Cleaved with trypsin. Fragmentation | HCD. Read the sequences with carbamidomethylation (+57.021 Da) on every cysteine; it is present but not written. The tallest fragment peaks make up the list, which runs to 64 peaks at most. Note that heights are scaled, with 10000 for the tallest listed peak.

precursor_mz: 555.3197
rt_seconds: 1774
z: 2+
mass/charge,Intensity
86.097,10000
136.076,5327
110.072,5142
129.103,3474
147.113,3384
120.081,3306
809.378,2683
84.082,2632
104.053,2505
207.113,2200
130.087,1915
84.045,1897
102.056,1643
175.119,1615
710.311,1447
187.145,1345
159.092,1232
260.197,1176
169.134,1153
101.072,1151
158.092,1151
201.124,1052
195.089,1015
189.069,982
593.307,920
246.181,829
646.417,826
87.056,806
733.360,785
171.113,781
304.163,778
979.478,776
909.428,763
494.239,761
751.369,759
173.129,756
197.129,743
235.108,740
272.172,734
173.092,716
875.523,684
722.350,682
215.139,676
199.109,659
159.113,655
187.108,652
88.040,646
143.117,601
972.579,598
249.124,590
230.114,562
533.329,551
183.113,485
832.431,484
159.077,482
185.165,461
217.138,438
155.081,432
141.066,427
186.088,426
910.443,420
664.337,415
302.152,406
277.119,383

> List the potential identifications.
1) HGGELVASVLK	high, 99%

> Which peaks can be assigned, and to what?
84.045 -> immonium E-H2O | 84.082 -> immonium K-NH3 | 86.097 -> immonium L/I | 102.056 -> immonium E | 110.072 -> immonium H | 129.103 -> y(1)-H2O | 130.087 -> y(1)-NH3 | 147.113 -> y(1) | 195.089 -> b(2) | 260.197 -> y(2) | 494.239 -> b(5) | 593.307 -> b(6) | 664.337 -> b(7) | 733.360 -> b(8)-H2O | 751.369 -> b(8) | 832.431 -> b(9)-H2O | 972.579 -> y(10)

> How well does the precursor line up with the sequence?
m/z (calc) = 555.3193; error = +0.7 ppm.